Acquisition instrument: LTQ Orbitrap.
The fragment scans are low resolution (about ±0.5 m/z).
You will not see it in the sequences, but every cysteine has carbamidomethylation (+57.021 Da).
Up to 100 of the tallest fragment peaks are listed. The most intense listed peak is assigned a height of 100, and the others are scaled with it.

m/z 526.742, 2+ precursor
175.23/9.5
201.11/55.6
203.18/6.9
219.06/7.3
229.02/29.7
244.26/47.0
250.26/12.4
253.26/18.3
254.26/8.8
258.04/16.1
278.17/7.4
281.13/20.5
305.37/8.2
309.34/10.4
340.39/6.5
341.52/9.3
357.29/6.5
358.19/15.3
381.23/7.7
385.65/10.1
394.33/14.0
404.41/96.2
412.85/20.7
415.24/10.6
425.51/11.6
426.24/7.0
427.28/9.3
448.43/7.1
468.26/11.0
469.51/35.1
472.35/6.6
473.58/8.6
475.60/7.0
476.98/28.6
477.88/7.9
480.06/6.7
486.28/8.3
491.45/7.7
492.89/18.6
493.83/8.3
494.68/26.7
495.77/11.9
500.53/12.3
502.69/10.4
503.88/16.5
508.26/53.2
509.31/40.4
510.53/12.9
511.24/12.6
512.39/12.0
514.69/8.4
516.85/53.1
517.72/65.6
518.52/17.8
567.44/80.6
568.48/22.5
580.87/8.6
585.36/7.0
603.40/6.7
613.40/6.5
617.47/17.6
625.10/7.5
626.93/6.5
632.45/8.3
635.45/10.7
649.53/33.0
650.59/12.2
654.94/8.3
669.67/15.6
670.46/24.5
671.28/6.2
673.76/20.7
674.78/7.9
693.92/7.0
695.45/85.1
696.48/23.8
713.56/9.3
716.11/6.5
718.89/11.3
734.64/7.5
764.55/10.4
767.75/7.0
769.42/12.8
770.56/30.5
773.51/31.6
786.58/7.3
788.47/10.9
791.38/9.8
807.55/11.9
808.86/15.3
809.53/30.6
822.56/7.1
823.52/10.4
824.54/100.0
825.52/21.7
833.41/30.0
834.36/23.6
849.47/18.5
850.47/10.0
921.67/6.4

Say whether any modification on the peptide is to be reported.
No, there is none to report.

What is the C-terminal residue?
Lysine (K)

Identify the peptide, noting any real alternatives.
{"DLEQYCPK": "99%"}

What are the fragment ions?
201.11: a(2) | 244.26: y(2) | 340.39: b(3)-H2O | 358.19: b(3) | 404.41: y(3) | 469.51: y(7)++ | 486.28: b(4) | 517.72: precursor-H2O++ | 567.44: y(4) | 568.48: y(4) isotope | 632.45: b(5)-NH3 | 649.53: b(5) | 650.59: b(5) isotope | 695.45: y(5) | 696.48: y(5) isotope | 791.38: b(6)-H2O | 809.53: b(6) | 824.54: y(6) | 825.52: y(6) isotope

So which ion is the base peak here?
m/z 824.54 is identified as y(6), representing the last 6 residues (EQYCPK), charge 1+.

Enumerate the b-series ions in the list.
b3, b4, b5 and b6.